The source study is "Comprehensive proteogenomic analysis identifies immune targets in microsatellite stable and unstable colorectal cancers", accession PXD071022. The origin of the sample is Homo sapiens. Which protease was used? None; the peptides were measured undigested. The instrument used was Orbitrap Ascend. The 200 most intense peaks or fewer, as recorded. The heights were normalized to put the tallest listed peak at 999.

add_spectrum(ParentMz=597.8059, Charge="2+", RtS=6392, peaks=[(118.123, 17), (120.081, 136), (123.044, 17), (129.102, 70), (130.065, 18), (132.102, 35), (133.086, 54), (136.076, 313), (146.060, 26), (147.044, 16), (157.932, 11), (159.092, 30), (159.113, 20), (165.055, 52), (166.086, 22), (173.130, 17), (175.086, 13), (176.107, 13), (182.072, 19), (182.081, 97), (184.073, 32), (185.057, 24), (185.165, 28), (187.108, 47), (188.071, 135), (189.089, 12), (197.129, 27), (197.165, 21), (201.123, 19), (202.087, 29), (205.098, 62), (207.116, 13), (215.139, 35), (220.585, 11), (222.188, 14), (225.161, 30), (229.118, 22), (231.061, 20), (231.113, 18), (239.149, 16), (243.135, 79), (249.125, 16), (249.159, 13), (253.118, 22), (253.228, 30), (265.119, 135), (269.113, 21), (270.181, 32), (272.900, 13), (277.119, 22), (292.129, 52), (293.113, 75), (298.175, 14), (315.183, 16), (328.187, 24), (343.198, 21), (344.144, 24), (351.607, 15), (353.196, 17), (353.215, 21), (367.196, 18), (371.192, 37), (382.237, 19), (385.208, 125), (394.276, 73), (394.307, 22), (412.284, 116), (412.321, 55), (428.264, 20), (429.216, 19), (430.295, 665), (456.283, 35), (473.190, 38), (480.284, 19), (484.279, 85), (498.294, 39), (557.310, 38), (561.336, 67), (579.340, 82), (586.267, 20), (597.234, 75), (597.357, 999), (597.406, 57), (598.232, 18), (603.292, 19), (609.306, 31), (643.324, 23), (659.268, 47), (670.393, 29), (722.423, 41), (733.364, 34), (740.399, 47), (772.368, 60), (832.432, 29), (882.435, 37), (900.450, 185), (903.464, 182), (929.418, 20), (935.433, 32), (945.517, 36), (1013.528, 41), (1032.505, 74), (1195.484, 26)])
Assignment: DDLEWKIIY
ID confidence: very strong
Modified residues: none; Mass error: +0.3 ppm; Share of listed intensity explained: 15%; Bond coverage: 6 of 8; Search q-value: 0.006; Protein match: Histone chaperone ASF1B (ASF1B, Q9NVP2); Protein positions: 36-44; Taxon: Homo sapiens
What each peak is: Y immonium at 136.076; b7 at 900.450; y1 at 182.081; b5 at 659.268; b8 at 1013.528; y5 at 722.423; b4 at 473.190; b7-H2O at 882.435; W immonium at 159.092; b3 at 344.144; b2 at 231.061
Probable co-eluting peptide: YEYKFGFEL (2+), giving y1 at 132.102; b2 at 293.113; y6 at 740.399; y7 at 903.464; b7 at 935.433; y8 at 1032.505